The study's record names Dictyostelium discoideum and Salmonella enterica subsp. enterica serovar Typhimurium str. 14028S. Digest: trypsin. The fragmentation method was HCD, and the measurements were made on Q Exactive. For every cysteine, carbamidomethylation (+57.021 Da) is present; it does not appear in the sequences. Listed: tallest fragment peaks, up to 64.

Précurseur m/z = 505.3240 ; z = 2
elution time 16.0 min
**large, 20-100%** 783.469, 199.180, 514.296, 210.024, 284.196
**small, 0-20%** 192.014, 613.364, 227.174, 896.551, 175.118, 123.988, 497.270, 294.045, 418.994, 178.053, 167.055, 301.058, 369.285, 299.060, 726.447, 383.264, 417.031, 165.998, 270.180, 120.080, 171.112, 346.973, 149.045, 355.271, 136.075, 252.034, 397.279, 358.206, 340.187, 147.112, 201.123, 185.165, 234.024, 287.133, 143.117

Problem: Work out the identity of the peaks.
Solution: int LG-CO (143.12), int LG (171.11), y1+ (175.12), a2+ (199.18), b2+ (227.17), int GLV (270.18), b3+ (284.20), y2-NH3+ (287.13), int PLE (340.19), a4+ (369.29), int LGLV (383.26), b4+ (397.28), y4-NH3+ (497.27), y4+ (514.30), y5+ (613.36), y6+ (726.45), y7+ (783.47), y8+ (896.55)

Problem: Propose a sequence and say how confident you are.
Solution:
* ILGLVPLER (99%)

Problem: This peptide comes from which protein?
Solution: Probable arginine--tRNA ligase, cytoplasmic (argS1, Q558Z0, Dictyostelium discoideum), residues 580 to 588.